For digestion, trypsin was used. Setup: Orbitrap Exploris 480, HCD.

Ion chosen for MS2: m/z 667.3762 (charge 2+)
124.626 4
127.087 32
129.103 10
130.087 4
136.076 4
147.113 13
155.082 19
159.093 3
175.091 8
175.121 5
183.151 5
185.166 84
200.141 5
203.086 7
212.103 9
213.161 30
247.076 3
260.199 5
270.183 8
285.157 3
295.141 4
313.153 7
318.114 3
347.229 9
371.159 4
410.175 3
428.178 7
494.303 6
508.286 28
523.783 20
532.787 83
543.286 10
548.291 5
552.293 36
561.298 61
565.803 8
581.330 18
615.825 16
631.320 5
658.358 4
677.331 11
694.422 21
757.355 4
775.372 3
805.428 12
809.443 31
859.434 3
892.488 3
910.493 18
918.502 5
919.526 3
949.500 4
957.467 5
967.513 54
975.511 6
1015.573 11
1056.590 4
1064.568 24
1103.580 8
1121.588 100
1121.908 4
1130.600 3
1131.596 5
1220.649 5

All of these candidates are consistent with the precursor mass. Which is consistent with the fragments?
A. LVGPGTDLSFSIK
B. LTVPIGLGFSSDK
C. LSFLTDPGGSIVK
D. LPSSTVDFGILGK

LVGPGTDLSFSIK, listed as A. Matched ions (b and y): 16 for A, 2 for B, 2 for C and 3 for D.

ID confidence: 0.99
Fragment assignments: 147.113 (y1 +K); 260.199 (y2 +I); 347.229 (y3 +S); 494.303 (y4 +F); 581.330 (y5 +S); 694.422 (y6 +L); 809.443 (y7 +D); 910.493 (y8 +T); 967.513 (y9 +G); 1064.568 (y10 +P); 532.787 (y10^2); 1121.588 (y11 +G); 561.298 (y11^2); 1220.649 (y12 +V); 213.161 (b2 +LV); 270.183 (b3 +G); 129.103 (y1-18); 130.087 (y1-17); 892.488 (y8-18); 949.500 (y9-18); 523.783 (y10-18^2); 1103.580 (y11-18); 552.293 (y11-18^2); 185.166 (a2); 127.087 (int. GP-28); 155.082 (int. GP); 212.103 (int. GPG); 313.153 (int. GPGT); 371.159 (int. PGTD)
Further peaks fit a co-eluting peptide: AMDPLKELMER, 2+, precursor 666.84. Ions: 175.121 (y1); 203.086 (b2); 318.114 (b3); 548.291 (y4); 677.331 (y5); 805.428 (y6); 1130.600 (y9)